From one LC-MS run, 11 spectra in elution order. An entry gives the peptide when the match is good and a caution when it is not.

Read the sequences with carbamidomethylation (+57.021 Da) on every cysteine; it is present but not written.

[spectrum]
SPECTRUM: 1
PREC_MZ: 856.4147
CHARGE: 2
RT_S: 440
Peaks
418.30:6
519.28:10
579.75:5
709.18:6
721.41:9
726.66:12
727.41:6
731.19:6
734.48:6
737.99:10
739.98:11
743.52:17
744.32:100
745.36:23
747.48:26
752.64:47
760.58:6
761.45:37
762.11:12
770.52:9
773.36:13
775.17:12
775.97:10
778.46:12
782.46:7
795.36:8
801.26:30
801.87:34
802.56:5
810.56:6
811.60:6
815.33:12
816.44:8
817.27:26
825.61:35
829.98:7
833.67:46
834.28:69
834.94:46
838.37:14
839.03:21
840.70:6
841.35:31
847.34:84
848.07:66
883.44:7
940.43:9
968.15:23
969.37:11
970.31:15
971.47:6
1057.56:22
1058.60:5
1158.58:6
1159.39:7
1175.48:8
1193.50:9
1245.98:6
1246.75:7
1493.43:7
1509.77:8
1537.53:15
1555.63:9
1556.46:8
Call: unassigned

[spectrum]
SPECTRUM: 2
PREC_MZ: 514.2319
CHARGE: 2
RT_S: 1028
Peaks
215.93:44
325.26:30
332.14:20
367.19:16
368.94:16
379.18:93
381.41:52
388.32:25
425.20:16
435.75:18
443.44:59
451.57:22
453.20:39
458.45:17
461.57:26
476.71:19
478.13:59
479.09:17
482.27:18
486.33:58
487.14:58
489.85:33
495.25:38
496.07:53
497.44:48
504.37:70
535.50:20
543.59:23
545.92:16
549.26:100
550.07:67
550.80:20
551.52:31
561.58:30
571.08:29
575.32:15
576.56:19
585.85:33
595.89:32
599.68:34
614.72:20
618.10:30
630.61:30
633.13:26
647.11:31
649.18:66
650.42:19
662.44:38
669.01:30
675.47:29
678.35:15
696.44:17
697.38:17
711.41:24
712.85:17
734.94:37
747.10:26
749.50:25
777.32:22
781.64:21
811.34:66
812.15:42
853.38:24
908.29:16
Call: SEDFAVGM(+15.99)R (95%)
Molecular formula: C42H66N12O16S; Bonds covered: 6 of 8
Fragment assignments: b3 at 332.14, y3 at 379.18, y4 at 478.13, y5 at 549.26, b6 at 649.18, y6 at 696.44, y7 at 811.34, y7 13C at 812.15, b8 at 853.38

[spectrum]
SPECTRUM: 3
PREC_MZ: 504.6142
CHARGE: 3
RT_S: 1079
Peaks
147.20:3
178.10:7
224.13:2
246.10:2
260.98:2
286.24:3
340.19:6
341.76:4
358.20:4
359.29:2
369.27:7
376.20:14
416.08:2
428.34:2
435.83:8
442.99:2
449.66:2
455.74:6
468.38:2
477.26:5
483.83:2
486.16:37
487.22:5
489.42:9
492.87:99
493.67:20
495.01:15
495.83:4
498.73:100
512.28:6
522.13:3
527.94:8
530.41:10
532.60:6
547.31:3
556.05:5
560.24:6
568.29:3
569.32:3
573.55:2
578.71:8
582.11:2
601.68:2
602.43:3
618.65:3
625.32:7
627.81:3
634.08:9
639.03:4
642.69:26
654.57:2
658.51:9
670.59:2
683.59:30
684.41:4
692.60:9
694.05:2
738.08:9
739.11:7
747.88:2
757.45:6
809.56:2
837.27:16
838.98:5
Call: QVERELVKYGYK (98%)
Molecular formula: C69H110N18O20; Bonds covered: 7 of 11
Fragment assignments: y1 at 147.20, y7^2 at 435.83, p-H2O^3 at 498.73, y4 at 530.41, y9^2 at 578.71, y10-H2O^2 at 634.08, y10^2 or b5 at 642.69, y5 at 658.51, b11^2 or y11-H2O^2 at 683.59, y11^2 at 692.60, y6 at 757.45

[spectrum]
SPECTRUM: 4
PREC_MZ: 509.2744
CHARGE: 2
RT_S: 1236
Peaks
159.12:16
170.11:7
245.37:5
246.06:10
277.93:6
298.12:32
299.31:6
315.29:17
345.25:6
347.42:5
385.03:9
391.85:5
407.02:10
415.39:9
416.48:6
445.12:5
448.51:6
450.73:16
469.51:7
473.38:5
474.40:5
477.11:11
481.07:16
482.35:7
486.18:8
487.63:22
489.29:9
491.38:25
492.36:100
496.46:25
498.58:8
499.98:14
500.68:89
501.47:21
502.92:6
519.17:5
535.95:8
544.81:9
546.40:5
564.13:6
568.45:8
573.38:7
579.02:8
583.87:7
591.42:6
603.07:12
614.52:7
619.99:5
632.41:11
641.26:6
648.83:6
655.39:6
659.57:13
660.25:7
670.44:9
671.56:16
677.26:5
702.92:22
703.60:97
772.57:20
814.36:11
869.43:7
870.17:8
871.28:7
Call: WQALATAEK (95%)
Molecular formula: C46H72N12O14; Bonds covered: 3 of 8
Fragment assignments: b2-NH3 at 298.12, b2 at 315.29, y3 at 347.42, b4-NH3 at 482.35, p-H2O^2 at 500.68, y6-H2O at 614.52, y6 at 632.41, b6 at 671.56, y7 at 703.60

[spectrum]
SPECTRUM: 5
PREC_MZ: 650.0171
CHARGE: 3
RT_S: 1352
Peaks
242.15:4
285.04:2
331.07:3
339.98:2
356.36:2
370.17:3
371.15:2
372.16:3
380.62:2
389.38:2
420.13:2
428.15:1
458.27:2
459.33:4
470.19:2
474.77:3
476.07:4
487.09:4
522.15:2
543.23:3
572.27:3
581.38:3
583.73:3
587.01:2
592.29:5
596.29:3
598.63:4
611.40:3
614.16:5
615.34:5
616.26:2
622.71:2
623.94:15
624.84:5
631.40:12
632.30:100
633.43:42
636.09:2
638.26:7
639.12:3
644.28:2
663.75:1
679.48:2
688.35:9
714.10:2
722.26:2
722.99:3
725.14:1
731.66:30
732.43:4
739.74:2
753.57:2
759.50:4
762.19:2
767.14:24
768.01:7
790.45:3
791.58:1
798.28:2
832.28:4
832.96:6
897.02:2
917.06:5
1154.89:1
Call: VGQMASQGQLSTVKLTSGR (99%)
Molecular formula: C80H142N26O28S; Bonds covered: 8 of 18
Fragment assignments: b3 at 285.04, y4 at 420.13, b5-NH3 at 470.19, y9^2 at 474.77, b5 at 487.09, y12^2 at 623.94, y13^2 at 688.35, y14^2 at 731.66, b8 at 759.50, y15^2 at 767.14

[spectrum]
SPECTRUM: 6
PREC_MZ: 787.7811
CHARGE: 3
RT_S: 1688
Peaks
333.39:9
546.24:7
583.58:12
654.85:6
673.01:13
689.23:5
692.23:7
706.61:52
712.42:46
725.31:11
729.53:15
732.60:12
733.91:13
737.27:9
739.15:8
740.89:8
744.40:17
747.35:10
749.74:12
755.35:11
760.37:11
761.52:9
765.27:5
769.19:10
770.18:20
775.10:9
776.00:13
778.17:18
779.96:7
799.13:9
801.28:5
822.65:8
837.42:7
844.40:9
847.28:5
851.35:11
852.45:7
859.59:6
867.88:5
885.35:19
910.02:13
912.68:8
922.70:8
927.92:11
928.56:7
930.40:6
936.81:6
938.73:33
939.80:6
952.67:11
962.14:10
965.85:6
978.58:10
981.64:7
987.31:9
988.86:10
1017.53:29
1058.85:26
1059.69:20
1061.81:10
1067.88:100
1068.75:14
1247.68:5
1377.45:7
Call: IITGTGTQGGDLITAKFGNQIKK (90%)
Molecular formula: C104H177N29O33; Bonds covered: 7 of 22
Fragment assignments: y21-H2O^3 at 706.61, y21^3 at 712.42, y13-H2O^2 at 729.53, b8-NH3 or b16-H2O^2 at 755.35, y16^2 at 859.59, y17^2 at 910.02, y18^2 at 938.73, b20-H2O^2 at 978.58, y19^2 at 988.86, y20^2 at 1017.53, y21^2 at 1067.88, y11 at 1247.68

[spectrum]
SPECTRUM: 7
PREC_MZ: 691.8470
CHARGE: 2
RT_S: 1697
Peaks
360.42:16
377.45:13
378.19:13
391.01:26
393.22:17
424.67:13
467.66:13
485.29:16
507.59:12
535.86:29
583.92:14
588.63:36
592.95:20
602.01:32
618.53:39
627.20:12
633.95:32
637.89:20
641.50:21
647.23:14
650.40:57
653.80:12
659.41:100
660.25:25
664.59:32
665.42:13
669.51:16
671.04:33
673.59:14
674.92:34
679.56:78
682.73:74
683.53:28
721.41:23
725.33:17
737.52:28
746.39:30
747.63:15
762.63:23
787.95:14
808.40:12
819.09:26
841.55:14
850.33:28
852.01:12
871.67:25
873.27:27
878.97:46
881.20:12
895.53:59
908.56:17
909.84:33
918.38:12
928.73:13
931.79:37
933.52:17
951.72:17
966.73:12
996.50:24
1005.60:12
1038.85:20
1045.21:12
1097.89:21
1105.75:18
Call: GTDLTSATFNDIK (65%)
Fragment assignments: p-H2O^2 at 682.73, y6 at 737.52, y7 at 808.40, y8 at 895.53, y9 at 996.50

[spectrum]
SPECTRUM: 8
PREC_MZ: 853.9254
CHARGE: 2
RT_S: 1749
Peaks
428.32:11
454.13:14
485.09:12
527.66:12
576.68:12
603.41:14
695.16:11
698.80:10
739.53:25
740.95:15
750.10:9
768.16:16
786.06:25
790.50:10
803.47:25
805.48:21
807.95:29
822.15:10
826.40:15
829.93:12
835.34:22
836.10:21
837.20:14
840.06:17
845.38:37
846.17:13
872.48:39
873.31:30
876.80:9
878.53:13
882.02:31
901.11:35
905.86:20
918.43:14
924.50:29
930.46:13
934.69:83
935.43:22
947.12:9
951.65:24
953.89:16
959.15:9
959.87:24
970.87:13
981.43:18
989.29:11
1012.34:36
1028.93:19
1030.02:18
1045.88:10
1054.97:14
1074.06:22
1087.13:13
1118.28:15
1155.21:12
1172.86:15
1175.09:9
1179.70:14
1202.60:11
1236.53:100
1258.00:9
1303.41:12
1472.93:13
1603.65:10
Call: GSVNIGNSDLFAQEQK (70%)
Fragment assignments: b5-NH3 at 454.13, y5 at 603.41, b9-H2O at 826.40, y10 at 1179.70, y11 at 1236.53

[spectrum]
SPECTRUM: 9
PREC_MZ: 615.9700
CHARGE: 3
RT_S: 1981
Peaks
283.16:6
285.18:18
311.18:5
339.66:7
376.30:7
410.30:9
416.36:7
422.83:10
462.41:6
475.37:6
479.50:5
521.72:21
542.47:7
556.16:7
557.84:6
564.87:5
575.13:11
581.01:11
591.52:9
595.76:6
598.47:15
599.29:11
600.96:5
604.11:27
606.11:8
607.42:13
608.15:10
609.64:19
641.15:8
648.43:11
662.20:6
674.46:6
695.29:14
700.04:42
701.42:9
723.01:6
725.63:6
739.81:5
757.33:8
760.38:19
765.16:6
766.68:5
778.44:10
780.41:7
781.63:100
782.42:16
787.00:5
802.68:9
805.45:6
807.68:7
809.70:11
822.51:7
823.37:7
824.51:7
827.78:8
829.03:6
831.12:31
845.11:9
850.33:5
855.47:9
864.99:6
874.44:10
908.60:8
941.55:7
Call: NAVYFSTEDAARAAGFR (80%)
Fragment assignments: b3 at 285.18, y8^2 at 410.30, y13^2 at 700.04, y14^2 at 781.63, y15^2 at 831.12

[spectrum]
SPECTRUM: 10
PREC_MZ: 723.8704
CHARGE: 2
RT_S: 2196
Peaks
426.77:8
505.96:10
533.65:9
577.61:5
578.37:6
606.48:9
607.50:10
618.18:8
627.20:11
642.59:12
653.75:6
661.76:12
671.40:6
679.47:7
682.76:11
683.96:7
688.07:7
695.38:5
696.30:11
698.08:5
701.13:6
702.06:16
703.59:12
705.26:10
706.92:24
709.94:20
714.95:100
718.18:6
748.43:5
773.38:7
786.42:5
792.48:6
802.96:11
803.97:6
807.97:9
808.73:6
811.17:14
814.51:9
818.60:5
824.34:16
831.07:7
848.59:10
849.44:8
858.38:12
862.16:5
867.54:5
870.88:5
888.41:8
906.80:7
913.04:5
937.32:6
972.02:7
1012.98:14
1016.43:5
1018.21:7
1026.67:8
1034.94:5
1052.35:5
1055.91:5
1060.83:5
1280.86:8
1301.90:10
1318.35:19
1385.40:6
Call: no confident match

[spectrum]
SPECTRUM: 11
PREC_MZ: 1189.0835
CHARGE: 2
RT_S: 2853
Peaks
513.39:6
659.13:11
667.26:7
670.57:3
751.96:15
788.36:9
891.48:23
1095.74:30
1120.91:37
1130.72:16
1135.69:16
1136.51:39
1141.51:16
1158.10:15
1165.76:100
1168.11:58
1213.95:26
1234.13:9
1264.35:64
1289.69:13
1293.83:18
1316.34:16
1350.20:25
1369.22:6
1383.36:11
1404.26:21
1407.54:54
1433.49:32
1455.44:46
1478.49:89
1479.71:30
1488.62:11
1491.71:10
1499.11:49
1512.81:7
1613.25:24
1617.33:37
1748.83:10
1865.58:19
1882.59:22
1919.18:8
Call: none found

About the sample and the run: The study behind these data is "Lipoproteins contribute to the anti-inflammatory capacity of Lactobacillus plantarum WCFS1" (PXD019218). The sample was obtained from Lactiplantibacillus plantarum WCFS1. Lactobacillus plantarum WCFS1 wild type and its lgt (prolipoprotein diacylglyceryl transferase) deletion mutant were compared by proteomics of culture supernatant proteins. The aim was to see how loss of lipoprotein acylation changes the secreted proteins, including release of lipoproteins. The sample: strain: WCFS1; material: culture supernatant proteins; medium: chemically defined medium; extract: TCA precipitation, SDS-PAGE gel slices; genotype: lgt deletion mutant; fraction: gel slice 5. The protease used was trypsin. These are CID spectra acquired on LTQ Orbitrap. The fragment scans are low resolution (about ±0.5 m/z).